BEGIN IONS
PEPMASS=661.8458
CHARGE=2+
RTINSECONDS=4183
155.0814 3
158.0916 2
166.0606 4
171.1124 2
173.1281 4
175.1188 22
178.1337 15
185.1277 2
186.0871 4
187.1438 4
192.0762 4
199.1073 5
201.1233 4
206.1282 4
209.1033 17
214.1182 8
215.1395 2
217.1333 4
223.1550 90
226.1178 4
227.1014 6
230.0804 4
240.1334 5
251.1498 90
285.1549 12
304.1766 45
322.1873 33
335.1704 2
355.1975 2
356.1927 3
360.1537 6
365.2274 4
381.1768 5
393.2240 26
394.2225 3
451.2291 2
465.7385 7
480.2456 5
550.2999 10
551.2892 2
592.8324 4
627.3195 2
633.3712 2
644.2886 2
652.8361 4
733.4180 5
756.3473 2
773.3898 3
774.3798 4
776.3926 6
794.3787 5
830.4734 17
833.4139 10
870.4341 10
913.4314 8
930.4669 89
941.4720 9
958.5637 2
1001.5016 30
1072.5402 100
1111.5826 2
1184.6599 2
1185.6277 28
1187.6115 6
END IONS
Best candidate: HLAAPGPEVFER
Confidence: 99%
Calculated monoisotopic mass: 1321.6779 Da | Mass error: -0.6 ppm | Explained intensity: 78% | Cleavages seen: 9 of 11 | Source protein: Aminotransferase, DegT/DnrJ/EryC1/StrS family (SPO2795, Q5LPQ3) | Observed mass: 1321.677 Da | Stretches of unproven order: P7-E8, F10-E11
Fragment annotation: 1072.54 y10 | 223.16 a2 | 251.15 b2 | 930.47 y8 | 304.18 b3-H2O | 322.19 b3 | 1001.50 y9 | 1185.63 y11 | 393.22 b4 | 175.12 y1 | 833.41 y7 | 550.30 y4 | 913.43 y8-NH3 | 465.74 y8++ | 227.10 internal PE | 776.39 y6 | 381.18 internal PGPE | 480.25 internal PGPEV | 240.13 internal AAP | 199.11 internal PE-CO | 226.12 internal APG | 652.84 precursor-H2O++ | 365.23 a4 | 773.39 b8 | 155.08 internal PG | 185.13 internal LA | 158.09 y1-NH3 | 451.23 y3

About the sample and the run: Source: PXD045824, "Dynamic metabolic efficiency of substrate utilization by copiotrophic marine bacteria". The study's record names Alteromonas macleodii and Ruegeria pomeroyi DSS-3. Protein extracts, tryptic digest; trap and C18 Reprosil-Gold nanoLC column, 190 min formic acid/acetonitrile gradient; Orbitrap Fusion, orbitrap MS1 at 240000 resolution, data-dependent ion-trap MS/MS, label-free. Recorded for this sample: strain: DSS-3; material: cells; medium: acetate. The sample was digested using trypsin. Instrument used: Orbitrap Fusion.